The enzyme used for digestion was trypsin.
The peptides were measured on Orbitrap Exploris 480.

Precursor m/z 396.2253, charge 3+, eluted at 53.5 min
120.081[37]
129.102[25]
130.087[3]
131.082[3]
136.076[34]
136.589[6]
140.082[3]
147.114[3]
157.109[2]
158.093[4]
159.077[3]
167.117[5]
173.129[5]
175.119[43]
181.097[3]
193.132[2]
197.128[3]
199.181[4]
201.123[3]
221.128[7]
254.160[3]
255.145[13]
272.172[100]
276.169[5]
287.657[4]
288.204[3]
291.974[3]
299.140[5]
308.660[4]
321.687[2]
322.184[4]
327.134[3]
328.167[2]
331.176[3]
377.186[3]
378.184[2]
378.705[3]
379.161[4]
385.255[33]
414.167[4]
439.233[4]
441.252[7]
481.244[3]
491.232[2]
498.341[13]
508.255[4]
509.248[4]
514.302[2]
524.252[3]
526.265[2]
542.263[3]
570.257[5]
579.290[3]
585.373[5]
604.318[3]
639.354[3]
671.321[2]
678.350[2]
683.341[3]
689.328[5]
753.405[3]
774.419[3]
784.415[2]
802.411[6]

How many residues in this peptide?
9 residues in total.

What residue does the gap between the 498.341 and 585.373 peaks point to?
Delta = 87.032; match: serine (S) (residue mass 87.032).

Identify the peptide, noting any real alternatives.
* FKYYSLIPR, firm, 98%

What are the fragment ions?
120.081: imm(F), 136.076: imm(Y), 136.589: y2^2+, 157.109: y1-H2O, 158.093: y1-NH3, 173.129: internal SL-CO, 175.119: y1, 193.132: y3^2+, 201.123: internal SL, 254.160: y2-H2O, 255.145: y2-NH3, 272.172: y2, 276.169: b2, 299.140: internal YY-CO, 327.134: internal YY, 385.255: y3, 414.167: internal YYS, 439.233: b3, 498.341: y4, 542.263: internal KYYS, 585.373: y5, 671.321: b5-H2O, 689.328: b5, 774.419: a6, 802.411: b6

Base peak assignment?
Assignment for m/z 272.172: y2, i.e. the last 2 residues (PR), charge 1+.